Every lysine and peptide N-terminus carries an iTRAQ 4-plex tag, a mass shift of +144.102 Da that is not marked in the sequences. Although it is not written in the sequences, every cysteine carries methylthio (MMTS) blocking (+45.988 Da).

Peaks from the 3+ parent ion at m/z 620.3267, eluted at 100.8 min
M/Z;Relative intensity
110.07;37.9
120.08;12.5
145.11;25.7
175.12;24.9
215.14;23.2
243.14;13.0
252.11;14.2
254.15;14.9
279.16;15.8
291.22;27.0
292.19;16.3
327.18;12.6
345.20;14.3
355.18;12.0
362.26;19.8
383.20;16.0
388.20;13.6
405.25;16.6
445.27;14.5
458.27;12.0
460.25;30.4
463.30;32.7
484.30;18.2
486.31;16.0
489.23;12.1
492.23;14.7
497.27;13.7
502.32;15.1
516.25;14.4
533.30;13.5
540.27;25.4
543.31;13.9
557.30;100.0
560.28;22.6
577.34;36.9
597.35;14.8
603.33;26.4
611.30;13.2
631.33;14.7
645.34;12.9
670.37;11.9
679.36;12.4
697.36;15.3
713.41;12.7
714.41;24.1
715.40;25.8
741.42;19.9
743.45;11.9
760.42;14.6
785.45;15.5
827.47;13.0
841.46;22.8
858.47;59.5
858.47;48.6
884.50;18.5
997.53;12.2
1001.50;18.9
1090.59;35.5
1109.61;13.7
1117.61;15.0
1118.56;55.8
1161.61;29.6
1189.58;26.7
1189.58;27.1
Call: SLRIEDMEALPGVER
Estimated probability: 0.99
Lower-ranked matches: none close
Mods: only the fixed ones; Calculated monoisotopic mass: 1857.9740 Da; Share of listed intensity explained: 36%; Backbone bonds with an ion: 7 of 14; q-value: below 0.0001; Protein: 3-deoxy-7-phosphoheptulonate synthase (DN052_09695, A0A2W1KEC1); Position in protein: 54-68; Species: Acidithiobacillus ferrooxidans; Neutral mass: 1857.958 Da
Fragment assignments: [(145.11, "whole tag"), (175.12, "y1"), (254.15, "int(PGV)"), (279.16, "y5(2+)"), (327.18, "y6-17(2+)"), (460.25, "y4"), (484.30, "b3-17"), (540.27, "y5-17"), (557.30, "y5"), (741.42, "y7"), (743.45, "b5"), (841.46, "b6-17"), (858.47, "b6"), (1001.50, "y9"), (1118.56, "b8"), (1161.61, "a9"), (1189.58, "b9")]

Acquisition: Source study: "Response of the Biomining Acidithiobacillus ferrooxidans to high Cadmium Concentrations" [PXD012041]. The sample material stems from Acidithiobacillus ferrooxidans ATCC 53993. Sample conditions: strain: ATCC 53993; material: cells; itraq mix: control (114), adapted to 100 mM CdSO4 (115), 60 min shock in 75 mM CdSO4 (116). The protein sample was treated with trypsin for digestion. The spectra were recorded on TripleTOF 5600.